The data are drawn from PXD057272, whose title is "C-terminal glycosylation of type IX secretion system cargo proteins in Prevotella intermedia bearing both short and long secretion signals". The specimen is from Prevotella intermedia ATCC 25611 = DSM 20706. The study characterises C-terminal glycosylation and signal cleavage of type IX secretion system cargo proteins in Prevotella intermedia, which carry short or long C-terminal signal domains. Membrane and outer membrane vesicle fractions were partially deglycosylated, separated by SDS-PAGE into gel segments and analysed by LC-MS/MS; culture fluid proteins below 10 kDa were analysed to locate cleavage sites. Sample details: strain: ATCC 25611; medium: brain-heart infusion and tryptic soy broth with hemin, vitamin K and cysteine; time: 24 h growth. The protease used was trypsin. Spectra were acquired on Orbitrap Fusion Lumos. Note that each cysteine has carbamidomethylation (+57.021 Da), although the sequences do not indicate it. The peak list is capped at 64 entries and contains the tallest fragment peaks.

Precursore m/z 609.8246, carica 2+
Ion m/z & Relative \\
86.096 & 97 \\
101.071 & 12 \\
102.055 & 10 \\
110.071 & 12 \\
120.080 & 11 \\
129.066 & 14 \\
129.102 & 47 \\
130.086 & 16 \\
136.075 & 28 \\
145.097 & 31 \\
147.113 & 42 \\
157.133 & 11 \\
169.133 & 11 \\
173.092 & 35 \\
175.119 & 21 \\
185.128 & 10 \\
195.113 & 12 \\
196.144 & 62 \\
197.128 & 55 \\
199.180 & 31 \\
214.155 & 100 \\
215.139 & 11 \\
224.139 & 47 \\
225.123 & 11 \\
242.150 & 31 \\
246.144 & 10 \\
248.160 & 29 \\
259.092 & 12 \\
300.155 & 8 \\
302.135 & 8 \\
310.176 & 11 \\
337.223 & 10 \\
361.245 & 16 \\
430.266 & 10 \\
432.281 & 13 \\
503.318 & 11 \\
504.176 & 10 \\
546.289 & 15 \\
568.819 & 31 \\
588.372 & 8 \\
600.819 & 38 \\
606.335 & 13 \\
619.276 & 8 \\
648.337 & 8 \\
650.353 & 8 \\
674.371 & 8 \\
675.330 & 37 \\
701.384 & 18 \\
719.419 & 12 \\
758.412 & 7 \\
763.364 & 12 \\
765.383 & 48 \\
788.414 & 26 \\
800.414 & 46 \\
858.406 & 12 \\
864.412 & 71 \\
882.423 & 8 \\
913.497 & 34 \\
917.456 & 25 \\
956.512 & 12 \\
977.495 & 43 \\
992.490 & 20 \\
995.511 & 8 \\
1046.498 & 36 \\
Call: QIIS(fo)DMAALTK, highly likely
Precursor error: +1.7 ppm; Explained intensity: 42%; Bonds covered: 7 of 10; Protein: Multidrug transporter (CTM59_03620, A0A2M8TMQ0); Residues: 187-197; Organism: Prevotella intermedia; Precursor neutral mass: 1217.635 Da; Stretches of unproven order: Q1-I2, S4-M6
Peak assignments: a2 = 214.155, imm L/I = 86.096, y8 = 864.412, b2-H2O = 224.139, y1-H2O = 129.102, y9 = 977.495, y1 = 147.113, precursor-H2O++ = 600.819, b2 = 242.150, y2 = 248.160, y1-NH3 = 130.086, y3 = 361.245, y4 = 432.281, b8 = 858.406, a1 = 101.071, y5 = 503.318, b2-NH3 = 225.123, b3-H2O = 337.223